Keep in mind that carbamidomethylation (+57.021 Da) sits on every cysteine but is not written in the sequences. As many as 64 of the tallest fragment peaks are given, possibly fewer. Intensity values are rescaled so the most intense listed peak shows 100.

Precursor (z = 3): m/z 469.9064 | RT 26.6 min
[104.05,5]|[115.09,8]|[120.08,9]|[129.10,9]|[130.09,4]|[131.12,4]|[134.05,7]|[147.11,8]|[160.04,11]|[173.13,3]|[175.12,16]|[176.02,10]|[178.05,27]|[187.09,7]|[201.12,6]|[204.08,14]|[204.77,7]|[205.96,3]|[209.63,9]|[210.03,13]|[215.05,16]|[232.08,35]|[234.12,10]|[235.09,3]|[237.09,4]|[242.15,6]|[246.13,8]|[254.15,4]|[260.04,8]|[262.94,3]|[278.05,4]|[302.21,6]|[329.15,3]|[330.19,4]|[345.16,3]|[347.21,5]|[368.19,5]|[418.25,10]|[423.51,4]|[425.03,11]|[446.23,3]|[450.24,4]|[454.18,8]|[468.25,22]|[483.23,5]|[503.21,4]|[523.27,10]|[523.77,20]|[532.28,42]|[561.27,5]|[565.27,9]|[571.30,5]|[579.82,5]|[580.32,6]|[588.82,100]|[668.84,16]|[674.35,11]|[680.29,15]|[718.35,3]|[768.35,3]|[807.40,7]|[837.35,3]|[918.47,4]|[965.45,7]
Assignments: 588.82 -> y10++, 532.28 -> y9++, 232.08 -> b2, 468.25 -> y8++, 523.77 -> y9-NH3++, 175.12 -> y1, 668.84 -> y11++, 204.08 -> a2, 418.25 -> y3, 523.27 -> y9-H2O++, 209.63 -> y3++, 242.15 -> int. LQ, 580.32 -> y10-H2O++ 13C, 201.12 -> int. SL, 368.19 -> y6++, 579.82 -> y10-H2O++, 918.47 -> y8-NH3, 718.35 -> y6-NH3, 446.23 -> y11+++, 173.13 -> int. SL-CO, 345.16 -> b3
Top hit: ACLQSLTTDSRR
Probability: 0.99
Monoisotopic mass: 1406.6936 Da
Backbone bonds with an ion: 7 of 11
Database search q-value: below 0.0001
Precursor neutral mass: 1406.697 Da
Residues the ladder does not order: S5-L6, T7-D9, S10-R11

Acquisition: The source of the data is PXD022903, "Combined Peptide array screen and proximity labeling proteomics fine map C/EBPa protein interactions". The biological source of the sample is Homo sapiens. Conditions of this sample: strain: NB4; material: cells; extract: neutravidin pulldown of biotinylated proteins; method: BioID, label-free DDA, Q Exactive HF-X. Enzymatic digestion was performed using trypsin. The fragments were produced by HCD.